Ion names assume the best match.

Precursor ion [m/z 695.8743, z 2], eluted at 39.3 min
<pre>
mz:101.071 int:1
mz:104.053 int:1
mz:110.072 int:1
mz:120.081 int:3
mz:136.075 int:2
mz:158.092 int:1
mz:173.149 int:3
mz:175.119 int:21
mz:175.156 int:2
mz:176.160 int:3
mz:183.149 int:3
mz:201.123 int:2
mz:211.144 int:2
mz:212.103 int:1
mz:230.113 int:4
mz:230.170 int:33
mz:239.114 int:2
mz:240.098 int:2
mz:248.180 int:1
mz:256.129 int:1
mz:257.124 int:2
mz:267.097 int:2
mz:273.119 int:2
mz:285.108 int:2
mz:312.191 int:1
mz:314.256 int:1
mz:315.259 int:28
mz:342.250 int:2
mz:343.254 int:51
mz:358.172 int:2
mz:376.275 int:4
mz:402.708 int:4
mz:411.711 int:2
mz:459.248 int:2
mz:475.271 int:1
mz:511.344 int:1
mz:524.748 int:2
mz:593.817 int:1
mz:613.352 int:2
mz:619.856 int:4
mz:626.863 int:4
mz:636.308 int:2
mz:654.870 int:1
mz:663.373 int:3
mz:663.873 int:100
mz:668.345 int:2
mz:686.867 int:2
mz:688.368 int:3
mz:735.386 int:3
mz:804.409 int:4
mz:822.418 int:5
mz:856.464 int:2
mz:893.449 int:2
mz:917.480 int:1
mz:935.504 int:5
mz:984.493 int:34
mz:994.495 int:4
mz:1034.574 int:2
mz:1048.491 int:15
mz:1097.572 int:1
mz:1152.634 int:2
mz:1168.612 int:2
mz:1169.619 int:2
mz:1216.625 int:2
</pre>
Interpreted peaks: 175.119 [y1 +R], 1048.491 [y9], 524.748 [y9++], 343.254 [b1 +(tmt)-I], 511.344 [b3 +PA], 917.480 [b6 +M(ox)MQ], 1216.625 [b9 +ALD], 158.092 [y1-NH3], 273.119 [y2-NH3], 984.493 [y9-CH4SO], 1152.634 [b9-CH4SO], 315.259 [a1], 663.873 [precursor-CH4SO++], 686.867 [precursor-H2O++], 101.071 [imm Q], 104.053 [imm M], 230.170 [whole tag]
Rank 1: (tmt)-IPAM(ox)MQALDR
Match probability: 50%
Not ruled out: (tmt)-IPAMM(ox)QALDR (prob. 40%)
From protein: FAD-binding protein (DQK91_10490, A0A6P1ZFW2)
Protein's organism: Oceanidesulfovibrio marinus

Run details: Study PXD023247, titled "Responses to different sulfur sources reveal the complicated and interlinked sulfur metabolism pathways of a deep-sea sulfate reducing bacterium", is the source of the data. Sample source (organism): Oceanidesulfovibrio marinus. Conditions of this sample: run type: fraction series; strain: CS1; material: cells. The peptides result from digestion with trypsin. Instrument and fragmentation method: Q Exactive Plus, HCD.